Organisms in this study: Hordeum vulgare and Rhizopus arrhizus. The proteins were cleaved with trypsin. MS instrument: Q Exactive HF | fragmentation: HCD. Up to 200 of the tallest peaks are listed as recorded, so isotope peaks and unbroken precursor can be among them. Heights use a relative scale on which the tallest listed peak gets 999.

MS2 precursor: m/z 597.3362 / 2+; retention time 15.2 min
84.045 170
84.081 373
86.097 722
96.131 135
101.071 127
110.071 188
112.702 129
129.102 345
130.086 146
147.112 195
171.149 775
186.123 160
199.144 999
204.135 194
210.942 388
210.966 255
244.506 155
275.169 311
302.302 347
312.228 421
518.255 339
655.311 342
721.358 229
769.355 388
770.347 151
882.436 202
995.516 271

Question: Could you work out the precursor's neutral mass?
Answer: 1192.658 Da = 2 × (m/z − 1.00728).

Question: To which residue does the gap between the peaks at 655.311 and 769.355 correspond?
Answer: The two peaks differ by 114.044; this matches asparagine (N), residue mass 114.043.

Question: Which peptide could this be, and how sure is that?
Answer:
1. VVLINHGADAGK (prob. 0.99)

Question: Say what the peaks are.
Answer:
- 84.08: K-NH3 immonium
- 86.10: L/I immonium
- 110.07: H immonium
- 129.10: y1-H2O
- 130.09: y1-NH3
- 147.11: y1
- 171.15: a2
- 186.12: y2-H2O
- 199.14: b2
- 204.14: y2
- 275.17: y3
- 312.23: b3
- 518.26: y6
- 655.31: y7
- 769.36: y8
- 882.44: y9
- 995.52: y10

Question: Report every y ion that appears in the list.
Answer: y1, y2, y3, y6, y7, y8, y9 and y10.

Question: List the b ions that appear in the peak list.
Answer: b2 and b3.

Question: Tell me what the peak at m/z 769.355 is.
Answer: The peak at m/z 769.355 comes from y8, that is, the last 8 residues (NHGADAGK), charge 1+.

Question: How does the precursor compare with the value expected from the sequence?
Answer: Compared with the calculated m/z (597.3355), the error amounts to +1.2 ppm.